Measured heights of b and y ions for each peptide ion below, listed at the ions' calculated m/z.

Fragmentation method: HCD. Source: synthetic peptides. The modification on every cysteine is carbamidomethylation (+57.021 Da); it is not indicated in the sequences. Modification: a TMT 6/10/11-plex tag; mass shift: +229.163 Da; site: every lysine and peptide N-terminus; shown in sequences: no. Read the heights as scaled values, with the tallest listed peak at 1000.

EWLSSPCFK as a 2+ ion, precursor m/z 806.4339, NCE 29
359.213; 550 = b1
376.276; 250 = y1
523.344; 110 = y2
545.292; 450 = b2
658.376; 640 = b3
683.375; 30 = y3
745.408; 430 = b4
780.428; 1000 = y4
832.440; 620 = b5
867.460; 400 = y5
954.492; 730 = y6
1067.576; 370 = y7
1089.524; 30 = b7
1236.592; 80 = b8
1253.655; 410 = y8

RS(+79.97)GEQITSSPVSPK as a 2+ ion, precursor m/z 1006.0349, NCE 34
376.276; 140 = y1
386.271; 210 = b1
473.328; 1000 = y2
560.361; 440 = y3
610.291; 20 = b3
739.334; 70 = b4
756.482; 290 = y5
843.514; 90 = y6
867.392; 40 = b5
930.546; 90 = y7
980.476; 60 = b6
1031.593; 90 = y8
1144.677; 30 = y9
1272.736; 40 = y10
1451.709; 30 = b11
1458.800; 40 = y12

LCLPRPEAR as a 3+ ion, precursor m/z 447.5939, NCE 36
175.119; 530 = y1
236.629; 100 = y4^2
246.156; 1000 = y2
343.254; 350 = b1
363.206; 100 = y6^2
375.199; 70 = y3
419.748; 50 = y7^2
435.265; 210 = b5^2
472.251; 750 = y4
483.791; 50 = b6^2
499.764; 130 = y8^2
503.285; 970 = b2
548.313; 580 = b7^2
583.831; 120 = b8^2
616.369; 370 = b3
713.422; 20 = b4
725.405; 50 = y6
998.520; 10 = y8